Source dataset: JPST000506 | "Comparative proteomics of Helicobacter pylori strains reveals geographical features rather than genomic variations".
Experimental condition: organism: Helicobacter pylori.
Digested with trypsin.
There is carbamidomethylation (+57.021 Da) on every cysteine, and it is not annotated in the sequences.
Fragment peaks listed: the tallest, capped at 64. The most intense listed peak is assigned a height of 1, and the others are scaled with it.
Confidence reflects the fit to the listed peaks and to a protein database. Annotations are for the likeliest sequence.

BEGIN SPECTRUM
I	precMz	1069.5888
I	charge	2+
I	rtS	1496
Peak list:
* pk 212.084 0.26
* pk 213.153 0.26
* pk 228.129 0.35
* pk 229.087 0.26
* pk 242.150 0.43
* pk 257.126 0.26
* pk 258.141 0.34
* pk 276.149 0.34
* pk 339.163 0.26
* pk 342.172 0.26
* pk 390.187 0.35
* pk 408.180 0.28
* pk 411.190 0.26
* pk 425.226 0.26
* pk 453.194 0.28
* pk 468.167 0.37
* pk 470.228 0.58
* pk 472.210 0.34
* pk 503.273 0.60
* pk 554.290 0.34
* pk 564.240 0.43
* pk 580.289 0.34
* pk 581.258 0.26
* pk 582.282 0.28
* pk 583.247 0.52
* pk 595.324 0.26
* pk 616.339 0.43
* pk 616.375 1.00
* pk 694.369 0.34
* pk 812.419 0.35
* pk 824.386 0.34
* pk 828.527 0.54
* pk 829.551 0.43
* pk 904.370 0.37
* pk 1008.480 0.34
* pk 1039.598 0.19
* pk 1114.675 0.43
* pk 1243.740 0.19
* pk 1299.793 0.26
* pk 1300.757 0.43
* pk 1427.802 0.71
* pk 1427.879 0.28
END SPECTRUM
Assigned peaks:
242.150	b2
258.141	y2-H2O
580.289	b5-H2O
581.258	b5-NH3
616.375	y5
694.369	b6-NH3
828.527	y7
1008.480	b9-NH3
1427.802	y12
Ranked matches:
  LQQNNIQGEWVLVLLNEK, probability 0.90
Modified residues: none; Formula: C96H156N26O29; Error: +4.6 ppm; Backbone bonds with an ion: 4 of 17; Source protein: Ribosomal RNA small subunit methyltransferase I (rsmI, A0AB36S3D8); Residues: 223-240; Neutral mass: 2137.163 Da; Stretches of unproven order: L1-Q2, Q3-I6, Q7-V11, L12-V13, L14-K18